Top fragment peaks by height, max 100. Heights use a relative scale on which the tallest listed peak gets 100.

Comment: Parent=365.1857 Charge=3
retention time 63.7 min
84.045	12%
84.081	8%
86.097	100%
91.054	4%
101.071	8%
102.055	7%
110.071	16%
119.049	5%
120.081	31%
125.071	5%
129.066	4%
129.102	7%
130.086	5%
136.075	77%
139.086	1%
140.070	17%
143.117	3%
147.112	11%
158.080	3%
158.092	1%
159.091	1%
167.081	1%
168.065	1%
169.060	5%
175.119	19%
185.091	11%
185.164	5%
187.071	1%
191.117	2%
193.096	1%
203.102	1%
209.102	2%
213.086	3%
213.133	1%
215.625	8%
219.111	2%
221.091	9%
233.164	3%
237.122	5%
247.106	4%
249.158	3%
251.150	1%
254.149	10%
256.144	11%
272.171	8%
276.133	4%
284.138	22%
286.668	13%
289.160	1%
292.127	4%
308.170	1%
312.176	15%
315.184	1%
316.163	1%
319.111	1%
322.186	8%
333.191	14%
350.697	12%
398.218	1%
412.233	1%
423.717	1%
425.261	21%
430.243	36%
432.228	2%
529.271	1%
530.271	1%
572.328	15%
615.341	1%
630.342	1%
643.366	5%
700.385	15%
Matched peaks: 175.119 -> y1; 312.176 -> y2; 425.261 -> y3; 213.133 -> y3++; 572.328 -> y4; 286.668 -> y4++; 643.366 -> y5; 322.186 -> y5++; 700.385 -> y6; 350.697 -> y6++; 432.228 -> y7++; 158.092 -> y1-NH3; 423.717 -> y7-NH3++; 213.086 -> b2-H2O; 102.055 -> a1; 203.102 -> a2; 101.071 -> internal-GA-CO; 129.066 -> internal-GA; 191.117 -> internal-AF-CO; 193.096 -> internal-YG-CO; 219.111 -> internal-AF; 221.091 -> internal-YG; 251.150 -> internal-LH; 276.133 -> internal-GAF; 292.127 -> internal-YGA; 398.218 -> internal-FLH; 84.045 -> imm. E-H2O; 86.097 -> imm. L/I; 110.071 -> imm. H; 120.081 -> imm. F; 136.075 -> imm. Y
First choice: ETYGAFLHR
Reliability: 99%
Next best: n/a
Bonds covered: 7 of 8
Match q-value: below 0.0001
Order taken from the database: E1-T2

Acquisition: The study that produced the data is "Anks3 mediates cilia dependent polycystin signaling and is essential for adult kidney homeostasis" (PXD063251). Organism(s): Mus musculus. The study asks how Anks3 mediates cilia-dependent polycystin signaling in the kidney. Anks3 was immunoprecipitated from primary kidney cell cultures of an inducible Pkd1 conditional mouse line, with (Pkd1 knockout) or without (wild type) in vitro doxycycline induction, three mice each. The Anks3 interactors and phosphorylation changes were compared by label-free proteomics. Anti-Anks3 immunoprecipitation with Protein G magnetic beads; SDS-PAGE, 75 kDa band excised, in-gel reduction, alkylation and trypsin digestion; nanoACQUITY C18 nanoLC, Orbitrap HCD MS/MS, label-free quantitation, triplicate injections. The sample was digested using trypsin. The mass spectrometer was Q Exactive Plus.